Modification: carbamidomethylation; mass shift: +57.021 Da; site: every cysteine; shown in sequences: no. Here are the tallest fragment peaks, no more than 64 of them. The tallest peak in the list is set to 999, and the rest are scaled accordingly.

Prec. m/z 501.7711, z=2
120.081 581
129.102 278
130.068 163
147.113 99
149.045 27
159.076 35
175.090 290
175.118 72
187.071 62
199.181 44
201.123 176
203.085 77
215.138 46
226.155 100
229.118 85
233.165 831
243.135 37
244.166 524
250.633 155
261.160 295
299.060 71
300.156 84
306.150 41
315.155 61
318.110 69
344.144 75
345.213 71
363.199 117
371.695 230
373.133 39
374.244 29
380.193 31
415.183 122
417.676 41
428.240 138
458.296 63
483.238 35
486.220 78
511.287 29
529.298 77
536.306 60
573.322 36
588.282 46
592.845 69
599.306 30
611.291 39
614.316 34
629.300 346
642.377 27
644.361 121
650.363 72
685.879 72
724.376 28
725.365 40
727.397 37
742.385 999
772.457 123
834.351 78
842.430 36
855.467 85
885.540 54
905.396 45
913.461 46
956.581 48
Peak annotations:
| m/z | ion |
|---|---|
| 175.118 | y1 +R |
| 363.199 | y3 +ST |
| 250.633 | y4++ +H |
| 629.300 | y5 +E |
| 315.155 | y5++ |
| 742.385 | y6 +L |
| 371.695 | y6++ |
| 855.467 | y7 +I |
| 428.240 | y7++ |
| 261.160 | b2 +FI |
| 374.244 | b3 +L |
| 611.291 | y5-H2O |
| 306.150 | y5-H2O++ |
| 724.376 | y6-H2O |
| 725.365 | y6-NH3 |
| 233.165 | a2 |
| 215.138 | int. LE-CO |
| 243.135 | int. LE |
| 380.193 | int. LEH |
| 120.081 | immonium F |
Sequences that fit:
  FILEHSTR [0.99]
Modified residues: none; Theoretical neutral mass: 1001.5294 Da; Intensity explained: 52%; Bonds covered: 6 of 7; Protein's organism: Dicentrarchus labrax; Cleavage: one end was not made by the enzyme; Residues whose order the peaks leave open: S6-T7

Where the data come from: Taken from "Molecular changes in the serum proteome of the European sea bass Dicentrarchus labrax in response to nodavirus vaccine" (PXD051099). Organism(s): Dicentrarchus labrax. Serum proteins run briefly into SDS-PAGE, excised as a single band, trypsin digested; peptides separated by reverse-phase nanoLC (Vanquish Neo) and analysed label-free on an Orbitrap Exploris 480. Recorded for this sample: material: blood serum. Proteolytic enzyme: trypsin. Mass spectrometer used: Orbitrap Exploris 480.